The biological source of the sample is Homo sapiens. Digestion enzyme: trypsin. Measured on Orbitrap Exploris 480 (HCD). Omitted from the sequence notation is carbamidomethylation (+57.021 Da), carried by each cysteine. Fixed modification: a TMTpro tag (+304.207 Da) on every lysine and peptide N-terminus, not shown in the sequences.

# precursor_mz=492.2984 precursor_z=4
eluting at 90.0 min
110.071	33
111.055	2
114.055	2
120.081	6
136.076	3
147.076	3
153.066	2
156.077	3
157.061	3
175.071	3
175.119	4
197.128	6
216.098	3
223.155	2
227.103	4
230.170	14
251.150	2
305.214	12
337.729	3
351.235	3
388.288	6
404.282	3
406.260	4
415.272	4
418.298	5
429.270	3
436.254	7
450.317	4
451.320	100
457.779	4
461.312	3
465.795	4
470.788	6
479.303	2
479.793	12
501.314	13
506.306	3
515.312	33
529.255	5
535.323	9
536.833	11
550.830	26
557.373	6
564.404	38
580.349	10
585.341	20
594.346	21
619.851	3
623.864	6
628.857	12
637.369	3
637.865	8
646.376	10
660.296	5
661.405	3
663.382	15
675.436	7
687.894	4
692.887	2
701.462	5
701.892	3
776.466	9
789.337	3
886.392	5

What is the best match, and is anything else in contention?
RIPWTAASSQLK
Chance of being right: 0.99

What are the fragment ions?
internal SS-CO = 147.076 | internal SS-H2O = 157.061 | internal SS = 175.071 | internal SQ = 216.098 | tag ion = 305.214 | b4++ = 429.270 | y1 = 451.320 | b1 = 461.312 | b5-H2O++ = 470.788 | b5++ = 479.793 | b6-H2O++ = 506.306 | b6++ = 515.312 | b7++ = 550.830 | b2-NH3 = 557.373 | y2 = 564.404 | b8-H2O++ = 585.341 | b8++ = 594.346 | b9-H2O++ = 628.857 | b9++ = 637.865 | y3-NH3 = 675.436 | y10-H2O++ = 687.894 | b10-H2O++ = 692.887 | b10++ = 701.892